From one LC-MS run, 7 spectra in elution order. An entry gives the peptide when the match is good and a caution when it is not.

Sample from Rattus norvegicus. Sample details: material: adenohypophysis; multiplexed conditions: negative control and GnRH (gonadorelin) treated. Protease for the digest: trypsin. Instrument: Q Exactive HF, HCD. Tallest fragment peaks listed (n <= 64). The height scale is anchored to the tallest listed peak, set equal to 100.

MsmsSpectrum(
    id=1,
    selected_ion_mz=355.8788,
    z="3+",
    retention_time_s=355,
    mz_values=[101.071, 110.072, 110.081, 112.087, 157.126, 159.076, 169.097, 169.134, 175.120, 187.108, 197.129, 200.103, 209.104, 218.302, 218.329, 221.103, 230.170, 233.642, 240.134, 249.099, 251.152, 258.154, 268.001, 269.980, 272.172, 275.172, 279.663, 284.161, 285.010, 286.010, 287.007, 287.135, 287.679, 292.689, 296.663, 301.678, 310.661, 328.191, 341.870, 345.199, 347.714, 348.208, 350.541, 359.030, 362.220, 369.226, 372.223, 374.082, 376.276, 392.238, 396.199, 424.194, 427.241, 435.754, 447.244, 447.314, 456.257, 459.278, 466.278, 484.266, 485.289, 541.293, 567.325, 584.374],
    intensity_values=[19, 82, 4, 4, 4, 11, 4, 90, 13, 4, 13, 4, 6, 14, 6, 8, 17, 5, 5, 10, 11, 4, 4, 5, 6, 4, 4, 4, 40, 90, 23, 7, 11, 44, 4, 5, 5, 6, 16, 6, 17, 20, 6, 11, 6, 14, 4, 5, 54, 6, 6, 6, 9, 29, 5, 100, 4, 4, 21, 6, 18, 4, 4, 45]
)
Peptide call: unknown

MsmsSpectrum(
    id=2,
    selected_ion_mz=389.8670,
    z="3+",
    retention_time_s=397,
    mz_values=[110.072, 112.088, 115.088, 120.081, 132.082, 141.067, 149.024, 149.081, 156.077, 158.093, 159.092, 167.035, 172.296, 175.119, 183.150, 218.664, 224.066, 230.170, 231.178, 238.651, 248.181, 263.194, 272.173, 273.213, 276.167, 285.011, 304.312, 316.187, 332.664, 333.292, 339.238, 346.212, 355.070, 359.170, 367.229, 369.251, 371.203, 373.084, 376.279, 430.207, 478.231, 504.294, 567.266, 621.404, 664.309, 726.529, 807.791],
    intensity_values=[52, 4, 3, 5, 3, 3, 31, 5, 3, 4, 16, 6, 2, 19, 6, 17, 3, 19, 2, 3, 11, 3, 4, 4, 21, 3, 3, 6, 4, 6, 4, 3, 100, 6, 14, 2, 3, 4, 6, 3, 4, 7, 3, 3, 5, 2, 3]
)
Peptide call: [TMT6plex]-HHWSDTR
Probability: 75%
Fragment annotation:
- imm H, 110.072
- imm R-NH3, 112.088
- y1-NH3, 158.093
- imm W, 159.092
- y1, 175.119
- tag ion, 230.170
- y2, 276.167
- a1, 339.238
- b1, 367.229
- y4, 478.231
- b2, 504.294
- y5, 664.309

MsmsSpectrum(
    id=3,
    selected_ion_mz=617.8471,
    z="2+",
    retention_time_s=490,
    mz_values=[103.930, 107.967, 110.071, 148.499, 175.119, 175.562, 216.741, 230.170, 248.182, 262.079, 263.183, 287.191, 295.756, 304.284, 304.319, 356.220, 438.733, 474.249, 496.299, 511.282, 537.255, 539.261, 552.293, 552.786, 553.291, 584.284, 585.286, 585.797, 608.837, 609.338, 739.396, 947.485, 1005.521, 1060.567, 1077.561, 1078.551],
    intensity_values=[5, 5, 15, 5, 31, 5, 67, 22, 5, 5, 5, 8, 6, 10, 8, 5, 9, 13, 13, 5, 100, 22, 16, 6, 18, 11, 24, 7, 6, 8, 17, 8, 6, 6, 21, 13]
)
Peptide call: [TMT6plex]-GHSVEHALR
Probability: 80%
Fragment annotation:
- imm H, 110.071
- y1, 175.119
- tag ion, 230.170
- b1, 287.191
- b6(2+), 438.733
- b7(2+), 474.249
- y4, 496.299
- b3, 511.282
- p-H2O(2+), 608.837
- p-NH3(2+), 609.338
- b5, 739.396
- b7, 947.485
- b8, 1060.567

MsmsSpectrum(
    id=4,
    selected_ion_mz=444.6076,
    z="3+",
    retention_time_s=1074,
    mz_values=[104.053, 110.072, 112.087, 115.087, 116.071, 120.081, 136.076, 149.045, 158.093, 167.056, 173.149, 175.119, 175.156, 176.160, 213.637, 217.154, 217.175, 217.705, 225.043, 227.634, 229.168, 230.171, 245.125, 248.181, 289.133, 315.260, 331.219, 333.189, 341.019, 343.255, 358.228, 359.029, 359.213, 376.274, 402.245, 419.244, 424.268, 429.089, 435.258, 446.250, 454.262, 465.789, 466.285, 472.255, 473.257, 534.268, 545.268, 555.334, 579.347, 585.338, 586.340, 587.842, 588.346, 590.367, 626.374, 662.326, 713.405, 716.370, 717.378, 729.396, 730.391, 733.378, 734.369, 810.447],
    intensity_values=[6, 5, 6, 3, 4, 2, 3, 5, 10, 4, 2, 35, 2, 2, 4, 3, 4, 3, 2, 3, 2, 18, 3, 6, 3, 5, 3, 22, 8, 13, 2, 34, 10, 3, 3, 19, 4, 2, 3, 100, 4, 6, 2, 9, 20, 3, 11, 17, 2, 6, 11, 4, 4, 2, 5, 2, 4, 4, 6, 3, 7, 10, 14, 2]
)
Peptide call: no reliable match

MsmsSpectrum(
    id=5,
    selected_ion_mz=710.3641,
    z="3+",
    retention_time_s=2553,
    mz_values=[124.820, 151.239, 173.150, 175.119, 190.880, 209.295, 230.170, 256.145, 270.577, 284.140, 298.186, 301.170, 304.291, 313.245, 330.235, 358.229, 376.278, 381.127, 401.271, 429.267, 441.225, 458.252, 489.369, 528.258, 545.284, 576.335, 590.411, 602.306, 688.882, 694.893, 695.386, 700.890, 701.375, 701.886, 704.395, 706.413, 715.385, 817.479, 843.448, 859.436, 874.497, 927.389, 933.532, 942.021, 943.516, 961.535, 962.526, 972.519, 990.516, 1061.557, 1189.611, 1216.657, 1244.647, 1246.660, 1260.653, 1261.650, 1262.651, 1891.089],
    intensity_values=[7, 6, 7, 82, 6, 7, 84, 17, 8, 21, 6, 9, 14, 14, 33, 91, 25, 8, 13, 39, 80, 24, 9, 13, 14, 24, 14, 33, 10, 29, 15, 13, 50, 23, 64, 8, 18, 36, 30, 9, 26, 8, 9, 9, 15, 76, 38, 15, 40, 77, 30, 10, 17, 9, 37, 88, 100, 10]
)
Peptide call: not identified
Seems to contain ions of: [TMT6plex]-QAFQIGSPWR, charge 2, m/z 709.89; its peaks: y1 175.119, b2 429.267, y3 458.252, y4 545.284, b3 576.335, y5 602.306, b4 704.395, y6 715.385, b5 817.479, y7 843.448, b6 874.497, b7 961.535, y8 990.516, y9 1061.557

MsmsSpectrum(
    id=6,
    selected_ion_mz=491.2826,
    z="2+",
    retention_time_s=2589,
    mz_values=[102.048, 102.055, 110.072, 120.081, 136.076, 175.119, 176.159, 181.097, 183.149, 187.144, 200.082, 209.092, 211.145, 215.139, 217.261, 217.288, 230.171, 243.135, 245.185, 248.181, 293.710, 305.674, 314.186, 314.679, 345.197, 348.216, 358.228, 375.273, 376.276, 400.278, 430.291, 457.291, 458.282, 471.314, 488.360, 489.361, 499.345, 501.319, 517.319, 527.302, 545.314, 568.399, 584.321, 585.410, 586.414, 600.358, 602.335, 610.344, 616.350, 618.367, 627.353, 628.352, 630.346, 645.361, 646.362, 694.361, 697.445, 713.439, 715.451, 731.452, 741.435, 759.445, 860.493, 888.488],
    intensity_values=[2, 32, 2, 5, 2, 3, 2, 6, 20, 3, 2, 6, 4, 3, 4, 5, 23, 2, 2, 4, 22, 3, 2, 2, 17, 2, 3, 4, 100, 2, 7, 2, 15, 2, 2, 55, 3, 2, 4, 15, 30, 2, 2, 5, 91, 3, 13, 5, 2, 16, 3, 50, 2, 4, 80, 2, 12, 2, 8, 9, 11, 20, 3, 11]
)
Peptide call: unknown
Seems to contain ions of: [TMT6plex]-DLSTIEPLK[TMT6plex], charge 3, m/z 491.97; its peaks: y1 376.276, b2 458.282, y2 489.361, b3 545.314, y3 586.414, b4 646.362, y4 715.451, b5 759.445, b6 888.488

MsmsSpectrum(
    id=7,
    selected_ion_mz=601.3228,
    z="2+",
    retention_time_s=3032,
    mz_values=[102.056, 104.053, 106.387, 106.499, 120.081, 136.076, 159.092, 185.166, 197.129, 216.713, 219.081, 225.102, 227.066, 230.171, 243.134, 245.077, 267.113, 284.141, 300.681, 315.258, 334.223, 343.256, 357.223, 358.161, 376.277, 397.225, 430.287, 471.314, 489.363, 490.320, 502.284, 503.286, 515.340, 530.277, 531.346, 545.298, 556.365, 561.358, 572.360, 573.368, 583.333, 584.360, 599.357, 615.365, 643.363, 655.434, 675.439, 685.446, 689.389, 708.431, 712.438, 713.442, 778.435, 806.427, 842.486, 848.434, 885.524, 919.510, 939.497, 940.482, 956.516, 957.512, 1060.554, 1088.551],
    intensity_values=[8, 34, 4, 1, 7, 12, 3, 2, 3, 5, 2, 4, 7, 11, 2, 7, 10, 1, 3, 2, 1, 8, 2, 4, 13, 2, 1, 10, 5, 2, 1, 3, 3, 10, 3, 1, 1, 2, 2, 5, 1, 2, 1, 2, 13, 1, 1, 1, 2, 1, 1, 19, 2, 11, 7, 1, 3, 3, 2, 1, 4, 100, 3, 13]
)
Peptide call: unassigned